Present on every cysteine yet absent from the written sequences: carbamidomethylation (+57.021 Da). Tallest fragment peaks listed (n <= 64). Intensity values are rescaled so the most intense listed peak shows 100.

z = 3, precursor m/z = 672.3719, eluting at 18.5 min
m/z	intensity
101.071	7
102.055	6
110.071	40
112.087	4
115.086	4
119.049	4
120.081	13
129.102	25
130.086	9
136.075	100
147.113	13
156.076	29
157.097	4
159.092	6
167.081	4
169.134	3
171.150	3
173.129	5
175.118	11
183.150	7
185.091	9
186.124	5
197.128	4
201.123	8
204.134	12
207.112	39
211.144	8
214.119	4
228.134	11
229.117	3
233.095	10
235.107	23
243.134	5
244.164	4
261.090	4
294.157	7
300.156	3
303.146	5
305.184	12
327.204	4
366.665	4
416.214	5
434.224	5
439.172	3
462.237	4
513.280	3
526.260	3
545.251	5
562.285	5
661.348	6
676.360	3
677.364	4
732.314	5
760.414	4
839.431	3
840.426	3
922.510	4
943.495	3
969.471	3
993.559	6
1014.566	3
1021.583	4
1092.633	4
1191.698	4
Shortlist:
  YAALDRPVGVGGVVVQETGK (90%)
Mods: none | Chemical formula: C89H147N25O28 | Calculated mass: 2014.0847 Da | Order taken from the database: Y1-A2, A3-G9, V10-V13
Peak assignments: y1 (147.113), y2 (204.134), y3 (305.184), y4 (434.224), y5 (562.285), y6 (661.348), y7 (760.414), b2 (235.107), b9 (943.495), y1-H2O (129.102), y1-NH3 (130.086), y2-H2O (186.124), y4-H2O (416.214), y5-NH3 (545.251), b10-NH3²⁺ (513.280), a2 (207.112), internal VG (157.097), internal PV-CO (169.134), internal PV (197.128), internal LD-CO (201.123), internal GVG (214.119), internal VQ (228.134), internal LD (229.117), internal ALD (300.156), internal VVQ (327.204), immonium Q (101.071), immonium E (102.055), immonium R-NH3 (112.087), immonium Y (136.075)

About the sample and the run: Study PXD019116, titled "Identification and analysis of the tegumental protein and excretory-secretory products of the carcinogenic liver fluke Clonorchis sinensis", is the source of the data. Organisms in this study: Rattus norvegicus and Clonorchis sinensis. The sample: time: adult stage. Protease used: trypsin. Mass spectrometer: LTQ Orbitrap Elite.